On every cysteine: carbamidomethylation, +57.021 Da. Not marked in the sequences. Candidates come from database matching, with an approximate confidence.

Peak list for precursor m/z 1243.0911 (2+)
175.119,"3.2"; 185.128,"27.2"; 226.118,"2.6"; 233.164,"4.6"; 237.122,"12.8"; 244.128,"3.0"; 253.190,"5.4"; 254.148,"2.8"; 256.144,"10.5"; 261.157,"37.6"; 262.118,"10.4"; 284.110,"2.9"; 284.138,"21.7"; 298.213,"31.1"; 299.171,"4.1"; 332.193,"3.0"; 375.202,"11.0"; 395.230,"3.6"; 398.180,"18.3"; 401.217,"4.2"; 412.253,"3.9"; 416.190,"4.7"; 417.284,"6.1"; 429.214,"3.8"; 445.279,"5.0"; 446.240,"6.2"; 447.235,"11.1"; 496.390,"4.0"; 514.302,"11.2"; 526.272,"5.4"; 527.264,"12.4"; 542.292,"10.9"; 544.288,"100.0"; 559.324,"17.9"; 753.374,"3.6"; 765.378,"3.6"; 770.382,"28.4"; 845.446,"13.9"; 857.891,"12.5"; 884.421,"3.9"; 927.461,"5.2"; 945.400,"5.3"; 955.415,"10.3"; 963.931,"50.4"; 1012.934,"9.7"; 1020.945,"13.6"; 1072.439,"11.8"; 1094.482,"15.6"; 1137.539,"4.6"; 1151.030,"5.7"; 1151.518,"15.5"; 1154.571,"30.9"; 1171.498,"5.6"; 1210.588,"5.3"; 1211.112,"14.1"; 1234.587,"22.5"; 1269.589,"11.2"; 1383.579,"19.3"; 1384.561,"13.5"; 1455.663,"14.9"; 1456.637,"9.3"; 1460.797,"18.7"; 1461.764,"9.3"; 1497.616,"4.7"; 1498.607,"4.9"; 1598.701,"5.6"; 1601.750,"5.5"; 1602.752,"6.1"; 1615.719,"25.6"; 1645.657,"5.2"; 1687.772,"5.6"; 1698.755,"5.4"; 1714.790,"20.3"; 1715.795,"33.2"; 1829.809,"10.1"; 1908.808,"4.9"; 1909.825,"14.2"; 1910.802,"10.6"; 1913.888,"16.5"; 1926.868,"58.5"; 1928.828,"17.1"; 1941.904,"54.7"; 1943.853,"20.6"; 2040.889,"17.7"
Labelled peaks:
185.128  b2
244.128  y2-NH3
256.144  internal-PW-CO
261.157  y2
262.118  internal-FN
284.138  internal-PW
298.213  b3
375.202  internal-LFN
398.180  internal-PWN
417.284  a4
445.279  b4
446.240  internal-ALFN
447.235  y3
527.264  y4-NH3
542.292  b5-NH3
544.288  y4
559.324  b5
770.382  y6
857.891  y13^2
884.421  y7
955.415  y15-NH3^2
963.931  y15^2
1020.945  y16^2
1094.482  y17^2
1137.539  y9-NH3
1151.030  y18^2
1154.571  y9
1234.587  p-NH3^2
1269.589  y10
1455.663  y11
1598.701  y12-NH3
1601.750  b13
1602.752  b13 isotope
1615.719  y12
1698.755  b14-NH3
1714.790  y13
1715.795  b14
1829.809  y14
1908.808  y15-H2O
1909.825  y15-NH3
1913.888  a16
1926.868  y15
1941.904  b16
2040.889  y16
Leading candidate: LALFNPDVCWDRNNPEPWNK - very high, 99%
Mass error: +1.3 ppm
Share of listed intensity explained: 73%
Backbone bonds with an ion: 15 of 19
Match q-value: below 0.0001
Protein match: Cytochrome c oxidase subunit NDUFA4 (NDUFA4, O00483)
Location: 36-55
Order not shown by the fragments: L1-A2, R12-N13, P15-E16, N19-K20

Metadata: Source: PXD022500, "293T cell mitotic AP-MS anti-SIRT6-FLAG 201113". Source species: Homo sapiens. Sample details: strain: HEK293T; material: cells; treatment: paclitaxel (mitotic arrest); time: mitosis; medium: DMEM with 10% fetal bovine serum; extract: anti-FLAG immunoprecipitation, in-gel digest. Digest: trypsin. Fragmentation: HCD; instrument: Q Exactive HF.